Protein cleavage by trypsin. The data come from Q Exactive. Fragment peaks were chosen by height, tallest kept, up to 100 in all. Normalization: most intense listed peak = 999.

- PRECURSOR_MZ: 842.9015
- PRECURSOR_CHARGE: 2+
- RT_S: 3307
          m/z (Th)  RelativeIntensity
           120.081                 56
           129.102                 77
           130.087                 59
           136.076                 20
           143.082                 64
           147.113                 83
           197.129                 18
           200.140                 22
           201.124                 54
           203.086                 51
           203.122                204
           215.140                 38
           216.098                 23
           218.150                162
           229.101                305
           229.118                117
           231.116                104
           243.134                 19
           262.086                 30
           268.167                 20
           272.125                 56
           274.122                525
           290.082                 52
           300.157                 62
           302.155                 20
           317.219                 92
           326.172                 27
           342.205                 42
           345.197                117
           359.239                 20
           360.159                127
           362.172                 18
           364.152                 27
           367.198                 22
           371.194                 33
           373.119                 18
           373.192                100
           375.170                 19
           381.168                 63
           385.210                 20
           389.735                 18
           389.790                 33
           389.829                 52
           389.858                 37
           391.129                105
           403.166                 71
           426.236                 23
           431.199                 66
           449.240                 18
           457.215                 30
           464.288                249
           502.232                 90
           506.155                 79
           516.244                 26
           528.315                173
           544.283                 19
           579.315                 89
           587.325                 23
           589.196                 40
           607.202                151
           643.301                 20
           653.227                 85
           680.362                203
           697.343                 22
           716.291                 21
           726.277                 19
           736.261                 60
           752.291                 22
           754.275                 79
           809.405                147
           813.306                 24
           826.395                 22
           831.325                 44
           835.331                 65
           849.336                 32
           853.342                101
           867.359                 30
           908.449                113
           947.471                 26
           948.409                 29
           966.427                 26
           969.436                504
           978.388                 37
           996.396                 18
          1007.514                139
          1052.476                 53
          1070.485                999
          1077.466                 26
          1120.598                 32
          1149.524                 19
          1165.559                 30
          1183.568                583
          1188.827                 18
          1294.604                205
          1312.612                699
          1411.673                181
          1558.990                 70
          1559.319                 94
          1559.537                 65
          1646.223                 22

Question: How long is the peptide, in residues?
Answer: Residues: 15.

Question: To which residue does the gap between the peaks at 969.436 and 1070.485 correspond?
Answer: Measured gap 101.049 versus residue mass 101.048: a match to threonine (T).

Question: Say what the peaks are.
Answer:
| m/z | ion |
|---|---|
| 120.081 | immonium F |
| 129.102 | y1-H2O |
| 130.087 | y1-NH3 |
| 143.082 | b2 |
| 147.113 | y1 |
| 197.129 | int(LT-H2O) |
| 200.140 | y2-H2O |
| 201.124 | y2-NH3 |
| 203.086 | int(AM) |
| 203.122 | int(MV-CO) |
| 215.140 | int(LT) |
| 218.150 | y2 |
| 229.118 | int(VE) |
| 231.116 | int(MV) |
| 243.134 | int(EL) |
| 262.086 | int(TC[Carbamidomethyl]) |
| 274.122 | b3 |
| 290.082 | int(C[Carbamidomethyl]E) |
| 302.155 | int(AMV) |
| 317.219 | y3 |
| 342.205 | int(VEL) |
| 345.197 | a4 |
| 360.159 | int(MVE) |
| 362.172 | int(DFV) |
| 364.152 | int(TDF) |
| 373.119 | int(TC[Carbamidomethyl]E-H2O) |
| 373.192 | b4 |
| 375.170 | int(LTC[Carbamidomethyl]) |
| 391.129 | int(TC[Carbamidomethyl]E) |
| 431.199 | int(AMVE) |
| 464.288 | y4 |
| 502.232 | b5 |
| 506.155 | int(C[Carbamidomethyl]ETD) |
| 579.315 | y5 |
| 680.362 | y6 |
| 697.343 | y12-H2O++ |
| 809.405 | y7 |
| 969.436 | y8 |
| 1052.476 | y9-H2O |
| 1070.485 | y9 |
| 1165.559 | y10-H2O |
| 1183.568 | y10 |
| 1294.604 | y11-H2O |
| 1312.612 | y11 |
| 1411.673 | y12 |

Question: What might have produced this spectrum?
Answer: AAMVELTC[Carbamidomethyl]ETDFVAK - confident, 99%
Another precursor seems to contribute: YGESQIVGYDVDLAR/2 at m/z 842.91, with y3 359.239, y8 908.449, y9 1007.514, y10 1120.598